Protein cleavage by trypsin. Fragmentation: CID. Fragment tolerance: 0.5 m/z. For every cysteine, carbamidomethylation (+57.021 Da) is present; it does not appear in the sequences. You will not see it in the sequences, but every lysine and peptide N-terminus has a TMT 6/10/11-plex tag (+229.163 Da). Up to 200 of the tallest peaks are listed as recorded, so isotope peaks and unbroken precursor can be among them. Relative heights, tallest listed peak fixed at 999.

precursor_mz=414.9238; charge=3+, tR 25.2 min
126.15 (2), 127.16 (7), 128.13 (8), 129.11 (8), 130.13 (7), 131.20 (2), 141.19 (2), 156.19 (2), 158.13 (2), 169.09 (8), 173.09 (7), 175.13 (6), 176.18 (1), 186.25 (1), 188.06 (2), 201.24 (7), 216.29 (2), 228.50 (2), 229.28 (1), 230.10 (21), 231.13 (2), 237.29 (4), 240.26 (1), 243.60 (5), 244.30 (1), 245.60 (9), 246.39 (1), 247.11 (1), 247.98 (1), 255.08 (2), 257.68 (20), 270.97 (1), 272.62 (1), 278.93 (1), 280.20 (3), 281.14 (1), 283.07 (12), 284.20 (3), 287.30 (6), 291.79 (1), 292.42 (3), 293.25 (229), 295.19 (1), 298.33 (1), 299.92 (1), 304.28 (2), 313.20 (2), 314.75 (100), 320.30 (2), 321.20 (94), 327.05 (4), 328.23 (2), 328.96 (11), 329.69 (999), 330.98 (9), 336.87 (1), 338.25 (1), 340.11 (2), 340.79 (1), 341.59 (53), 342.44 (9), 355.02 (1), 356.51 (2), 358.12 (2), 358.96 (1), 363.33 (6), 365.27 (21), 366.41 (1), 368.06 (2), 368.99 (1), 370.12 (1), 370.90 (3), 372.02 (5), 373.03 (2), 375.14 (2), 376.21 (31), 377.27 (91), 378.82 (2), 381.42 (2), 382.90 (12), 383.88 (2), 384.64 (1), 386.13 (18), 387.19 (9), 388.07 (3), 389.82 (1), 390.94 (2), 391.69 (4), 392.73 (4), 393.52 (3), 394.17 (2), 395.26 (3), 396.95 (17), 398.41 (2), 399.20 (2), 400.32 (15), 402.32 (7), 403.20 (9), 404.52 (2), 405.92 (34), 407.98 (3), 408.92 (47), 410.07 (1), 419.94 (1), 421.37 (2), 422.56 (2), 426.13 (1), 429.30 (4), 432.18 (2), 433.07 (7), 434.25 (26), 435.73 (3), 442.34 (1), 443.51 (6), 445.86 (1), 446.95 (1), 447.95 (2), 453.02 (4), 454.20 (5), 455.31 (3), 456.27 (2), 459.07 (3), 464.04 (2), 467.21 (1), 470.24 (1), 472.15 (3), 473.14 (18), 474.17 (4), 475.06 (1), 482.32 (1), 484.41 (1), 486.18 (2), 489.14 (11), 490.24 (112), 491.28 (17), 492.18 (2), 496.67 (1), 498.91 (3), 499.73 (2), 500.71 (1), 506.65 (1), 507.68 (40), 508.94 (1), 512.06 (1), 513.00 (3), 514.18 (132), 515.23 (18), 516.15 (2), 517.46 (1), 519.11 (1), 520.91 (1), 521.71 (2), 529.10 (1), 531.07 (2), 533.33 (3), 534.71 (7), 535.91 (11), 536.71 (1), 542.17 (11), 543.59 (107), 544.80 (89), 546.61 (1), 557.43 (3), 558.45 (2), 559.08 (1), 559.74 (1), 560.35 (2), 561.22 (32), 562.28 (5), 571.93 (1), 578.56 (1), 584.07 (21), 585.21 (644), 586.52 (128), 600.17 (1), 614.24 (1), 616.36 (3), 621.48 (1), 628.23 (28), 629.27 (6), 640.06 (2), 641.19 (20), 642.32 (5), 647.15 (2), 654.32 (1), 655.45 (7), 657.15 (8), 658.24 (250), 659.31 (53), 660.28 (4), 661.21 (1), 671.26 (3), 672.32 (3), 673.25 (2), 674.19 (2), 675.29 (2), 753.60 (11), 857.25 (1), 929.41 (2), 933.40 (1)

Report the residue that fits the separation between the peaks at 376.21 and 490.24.
Gap: 114.03 | Match: asparagine (N) | Residue mass: 114.04

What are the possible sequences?
GQVAPANK, near certain, 99%

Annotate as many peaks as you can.
257.68 b3(2+)
293.25 b4(2+)
321.20 y4-NH3(2+)
329.69 y4(2+)
341.59 b5(2+)
365.27 y5(2+)
376.21 y1
377.27 b6(2+)
408.92 p-H2O(3+)
434.25 b7(2+)
490.24 y2
491.28 y2 M+1
514.18 b3
515.23 b3 M+1
561.22 y3
562.28 y3 M+1
585.21 b4
658.24 y4
659.31 y4 M+1

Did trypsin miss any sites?
No missed cleavages.

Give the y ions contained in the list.
y1, y2, y3, y4 and y5.

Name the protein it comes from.
Synaptopodin (Synpo, Q8CC35, Mus musculus), residues 587 to 594.